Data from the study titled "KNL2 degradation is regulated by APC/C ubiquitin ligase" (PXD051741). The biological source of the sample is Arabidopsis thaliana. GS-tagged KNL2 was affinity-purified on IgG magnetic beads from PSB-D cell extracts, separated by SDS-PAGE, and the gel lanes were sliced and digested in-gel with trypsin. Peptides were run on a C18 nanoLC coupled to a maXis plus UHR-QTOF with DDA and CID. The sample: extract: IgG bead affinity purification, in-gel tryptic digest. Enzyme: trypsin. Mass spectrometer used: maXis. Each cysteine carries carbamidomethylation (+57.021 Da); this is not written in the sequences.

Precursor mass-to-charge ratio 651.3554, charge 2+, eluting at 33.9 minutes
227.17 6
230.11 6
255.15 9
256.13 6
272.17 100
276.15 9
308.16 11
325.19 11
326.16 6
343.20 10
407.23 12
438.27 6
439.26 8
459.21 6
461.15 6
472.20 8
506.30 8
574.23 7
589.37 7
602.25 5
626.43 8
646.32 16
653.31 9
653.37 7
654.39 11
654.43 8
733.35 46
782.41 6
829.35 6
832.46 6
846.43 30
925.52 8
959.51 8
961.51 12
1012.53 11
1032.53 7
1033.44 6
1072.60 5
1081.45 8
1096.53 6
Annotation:
y(2) +PR: 272.17
y(6): 646.32
y(7) +S: 733.35
y(8) +L: 846.43
y(9) +L: 959.51
y(10) +L: 1072.60
b(2) +QT: 230.11
b(3) +L: 343.20
y(2)-NH3: 255.15
b(3)-H2O: 325.19
b(4)-H2O: 438.27
b(4)-NH3: 439.26
b(10)-H2O: 1012.53
internal-LL: 227.17
Peptide candidates: {"QTLLLSTASDPR": "99%"}
Modified residues: none
Calculated monoisotopic mass: 1300.6987 Da
Explained intensity: 58%
Precursor neutral mass: 1300.696 Da
Residues the ladder does not order: Q1-T2, T7-D10, P11-R12